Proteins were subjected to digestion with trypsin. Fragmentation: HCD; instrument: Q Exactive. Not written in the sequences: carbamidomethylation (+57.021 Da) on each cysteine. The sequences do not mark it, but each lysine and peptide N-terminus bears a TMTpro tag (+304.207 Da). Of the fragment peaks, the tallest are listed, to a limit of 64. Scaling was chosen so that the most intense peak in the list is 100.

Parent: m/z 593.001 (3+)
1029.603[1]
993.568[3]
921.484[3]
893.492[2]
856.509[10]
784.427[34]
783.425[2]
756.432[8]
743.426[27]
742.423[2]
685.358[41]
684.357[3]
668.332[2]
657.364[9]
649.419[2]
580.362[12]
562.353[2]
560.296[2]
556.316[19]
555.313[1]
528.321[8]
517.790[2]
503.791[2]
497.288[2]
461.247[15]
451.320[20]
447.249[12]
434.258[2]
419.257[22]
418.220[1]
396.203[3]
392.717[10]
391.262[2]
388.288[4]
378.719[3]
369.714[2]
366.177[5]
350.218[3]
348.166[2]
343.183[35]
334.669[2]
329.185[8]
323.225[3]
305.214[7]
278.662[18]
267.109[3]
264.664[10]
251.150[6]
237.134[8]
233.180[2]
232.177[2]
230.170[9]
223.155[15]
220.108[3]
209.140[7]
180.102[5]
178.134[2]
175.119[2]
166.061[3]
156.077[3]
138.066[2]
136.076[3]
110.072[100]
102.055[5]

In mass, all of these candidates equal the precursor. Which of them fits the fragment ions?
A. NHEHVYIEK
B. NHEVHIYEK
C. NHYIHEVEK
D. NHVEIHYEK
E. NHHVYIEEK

B fits best. How many b and y ions does each candidate match? 10 for A, 16 for B, 5 for C, 11 for D and 5 for E.

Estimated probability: 0.99
Ions assigned: 102.055 imm E | 110.072 imm H | 136.076 imm Y | 209.140 internal VH-CO | 223.155 internal HI-CO | 237.134 internal VH | 251.150 internal HI | 267.109 internal HE | 278.662 b2^2 | 305.214 intact tag | 334.669 b3-NH3^2 | 343.183 b3^2 | 348.166 internal HEV-H2O | 350.218 internal VHI | 366.177 internal HEV | 391.262 a1 | 392.717 b4^2 | 419.257 b1 | 451.320 y1 | 461.247 b5^2 | 497.288 y5^2 | 517.790 b6^2 | 528.321 a2 | 556.316 b2 | 562.353 y2-H2O | 580.362 y2 | 657.364 a3 | 668.332 b3-NH3 | 685.358 b3 | 743.426 y3 | 756.432 a4 | 784.427 b4 | 856.509 y4 | 893.492 a5 | 921.484 b5 | 993.568 y5